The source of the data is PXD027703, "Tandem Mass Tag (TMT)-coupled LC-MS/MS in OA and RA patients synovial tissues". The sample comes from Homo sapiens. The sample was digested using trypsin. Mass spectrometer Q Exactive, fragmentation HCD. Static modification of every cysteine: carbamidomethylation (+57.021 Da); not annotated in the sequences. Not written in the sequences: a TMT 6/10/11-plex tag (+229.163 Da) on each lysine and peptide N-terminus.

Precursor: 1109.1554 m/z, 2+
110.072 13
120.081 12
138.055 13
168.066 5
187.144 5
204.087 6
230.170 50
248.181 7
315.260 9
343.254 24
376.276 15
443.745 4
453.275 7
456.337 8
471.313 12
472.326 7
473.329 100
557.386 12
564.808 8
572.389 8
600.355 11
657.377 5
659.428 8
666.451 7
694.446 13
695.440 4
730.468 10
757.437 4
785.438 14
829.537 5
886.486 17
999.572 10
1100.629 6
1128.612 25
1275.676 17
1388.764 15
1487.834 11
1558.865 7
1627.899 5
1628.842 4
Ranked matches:
  LQEGQTLEFLVASVPK, probability 0.90
Modified residues: only the fixed ones
Monoisotopic mass: 2216.2822 Da
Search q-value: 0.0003
Taxon: Homo sapiens
Residues the ladder does not order: S13-V14
Fragment annotation: y2 473.329, intact tag 230.170, b8 1128.612, b1 343.254, b9 1275.676, b6 886.486, b10 1388.764, y1 376.276, b5 785.438, F immonium 120.081, b2 471.313, b11 1487.834, b3 600.355, b7 999.572, y5 730.468, a1 315.260, y4 659.428, b12 1558.865, precursor-NH3++ 1100.629, b4 657.377, y6 829.537, b13-H2O 1627.899, a5 757.437